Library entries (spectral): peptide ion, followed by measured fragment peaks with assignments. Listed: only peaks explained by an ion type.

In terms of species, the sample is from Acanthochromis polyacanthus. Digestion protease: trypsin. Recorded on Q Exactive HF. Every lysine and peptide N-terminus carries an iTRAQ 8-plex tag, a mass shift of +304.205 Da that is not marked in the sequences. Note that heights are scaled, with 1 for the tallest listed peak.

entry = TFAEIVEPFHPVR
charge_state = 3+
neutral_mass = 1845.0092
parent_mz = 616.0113
#Peak m/z;RelativeIntensity;label
102.0555;0.23;immonium E
110.0718;0.58;immonium H
173.0932;0.07;internal AE-CO
175.1191;0.26;y1+
197.1291;0.07;internal PV
201.0877;0.07;internal AE
354.2127;0.09;y3-NH3+
371.2398;0.34;y3+
382.1888;0.12;internal PFH
406.2590;0.13;b1+
508.2977;0.15;y4+
553.3282;0.22;b2+
624.3652;0.25;b3+
655.3652;0.07;y5+
735.3967;0.07;b4-H2O+
752.4201;0.70;y6+
753.4110;1.00;b4+
863.4518;0.07;y7-H2O+
866.4950;0.24;b5+
881.4647;0.18;y7+
980.5291;0.16;y8+
//
Match probability: 99%

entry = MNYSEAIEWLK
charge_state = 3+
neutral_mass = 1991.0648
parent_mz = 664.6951
#Peak m/z;RelativeIntensity;label
102.0553;0.16;immonium E
136.0756;0.27;immonium Y
159.0916;0.94;immonium W
305.2098;0.23;tag ion
436.2502;0.14;b1+
451.3157;1.00;y1+
550.2955;0.17;b2+
564.4010;0.31;y2+
713.3548;0.15;b3+
750.4799;0.17;y3+
782.3798;0.07;b4-H2O+
800.3873;0.08;b4+
879.5181;0.08;y4+
929.4310;0.28;b5+
1000.4680;0.43;b6+
1113.5549;0.08;b7+
1242.5979;0.16;b8+
//
Match probability: 99%